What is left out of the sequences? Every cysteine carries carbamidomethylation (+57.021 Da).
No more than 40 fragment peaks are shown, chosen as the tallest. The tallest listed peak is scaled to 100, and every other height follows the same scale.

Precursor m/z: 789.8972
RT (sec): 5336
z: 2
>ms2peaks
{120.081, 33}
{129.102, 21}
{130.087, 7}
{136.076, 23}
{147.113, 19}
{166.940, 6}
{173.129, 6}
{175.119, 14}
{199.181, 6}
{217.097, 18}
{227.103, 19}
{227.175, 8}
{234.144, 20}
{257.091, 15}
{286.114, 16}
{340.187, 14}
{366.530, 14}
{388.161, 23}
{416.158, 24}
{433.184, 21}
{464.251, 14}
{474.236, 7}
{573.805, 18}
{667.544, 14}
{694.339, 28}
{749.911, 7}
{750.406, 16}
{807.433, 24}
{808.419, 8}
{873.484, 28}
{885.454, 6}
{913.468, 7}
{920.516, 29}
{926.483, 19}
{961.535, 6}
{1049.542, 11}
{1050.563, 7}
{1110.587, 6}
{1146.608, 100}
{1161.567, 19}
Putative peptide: FGGGNPELLTQ[Deamidated]MVSK (99%)
Modified residues: deamidation on Q11
Chemical formula: C69H111N17O23S
Theoretical neutral mass: 1577.7759 Da
Share of listed intensity explained: 63%
Cleavages seen: 8 of 14
Protein: Trifunctional enzyme subunit alpha, mitochondrial (HADHA, P40939)
Stretches of unproven order: F1-N5, T10-Q11, M12-V13
Peak assignments:
y1 147.11
y2 234.14
y4 464.25
y6 694.34
y7 807.43
y8 920.52
y9 1049.54
y10 1146.61
y10^2 573.81
b5 433.18
b9 885.45
y1-H2O 129.10
y1-NH3 130.09
b5-NH3 416.16
internal-LL-CO 199.18
internal-PE 227.10
internal-LL 227.18
internal-GGGN 286.11
internal-PEL 340.19
imm F 120.08

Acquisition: The sample comes from Homo sapiens. Sample details: run type: fraction series; strain: HEK293; material: cells; dose: 25 µg peptide; fraction: 03. Digestion: trypsin. Fragmentation method: HCD.